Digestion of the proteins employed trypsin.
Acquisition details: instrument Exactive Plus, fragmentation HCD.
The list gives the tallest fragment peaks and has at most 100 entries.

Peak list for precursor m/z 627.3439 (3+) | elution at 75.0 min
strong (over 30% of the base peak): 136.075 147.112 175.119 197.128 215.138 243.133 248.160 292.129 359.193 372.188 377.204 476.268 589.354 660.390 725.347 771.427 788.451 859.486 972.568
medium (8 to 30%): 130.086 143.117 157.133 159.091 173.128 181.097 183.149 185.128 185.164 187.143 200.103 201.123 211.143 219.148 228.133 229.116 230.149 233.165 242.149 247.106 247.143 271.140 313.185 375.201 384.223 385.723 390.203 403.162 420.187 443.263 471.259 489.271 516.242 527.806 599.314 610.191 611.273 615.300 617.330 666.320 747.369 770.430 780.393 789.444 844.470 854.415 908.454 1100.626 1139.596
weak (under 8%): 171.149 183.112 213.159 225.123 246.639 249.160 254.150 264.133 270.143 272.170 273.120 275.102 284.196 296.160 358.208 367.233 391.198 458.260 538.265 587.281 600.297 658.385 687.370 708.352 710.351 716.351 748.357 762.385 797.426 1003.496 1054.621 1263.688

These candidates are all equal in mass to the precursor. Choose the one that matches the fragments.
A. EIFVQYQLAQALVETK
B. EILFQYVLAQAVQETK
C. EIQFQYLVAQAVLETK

(A)
Matches (b and y ions) = 17 for A, 4 for B and 8 for C.

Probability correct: 99%
Annotated peaks: 130.086 -> y1-NH3 | 136.075 -> imm(Y) | 147.112 -> y1 | 157.133 -> internal-LA-CO | 185.128 -> internal-LA | 185.164 -> internal-LV-CO | 200.103 -> internal-AQ | 201.123 -> internal-VE-CO | 213.159 -> internal-LV | 215.138 -> a2 | 219.148 -> internal-FV-CO | 225.123 -> b2-H2O | 228.133 -> internal-VQ | 229.116 -> internal-VE | 230.149 -> y2-H2O | 242.149 -> internal-QL | 243.133 -> b2 | 247.143 -> internal-FV | 248.160 -> y2 | 264.133 -> internal-QY-CO | 271.140 -> internal-AQA | 284.196 -> internal-ALV | 292.129 -> internal-QY | 313.185 -> internal-QLA | 359.193 -> y3-H2O | 372.188 -> b3-H2O | 375.201 -> internal-FVQ | 377.204 -> y3 | 384.223 -> internal-LAQA | 385.723 -> y7-H2O²⁺ | 390.203 -> b3 | 391.198 -> internal-VQY | 420.187 -> internal-QYQ | 458.260 -> y4-H2O | 471.259 -> b4-H2O | 476.268 -> y4 | 489.271 -> b4 | 538.265 -> internal-FVQY | 589.354 -> y5 | 599.314 -> b5-H2O | 600.297 -> b5-NH3 | 617.330 -> b5 | 660.390 -> y6 | 687.370 -> y12-H2O²⁺ | 762.385 -> b6-H2O | 770.430 -> y7-H2O | 771.427 -> y7-NH3 | 780.393 -> b6 | 788.451 -> y7 | 859.486 -> y8 | 908.454 -> b7 | 972.568 -> y9 | 1100.626 -> y10 | 1263.688 -> y11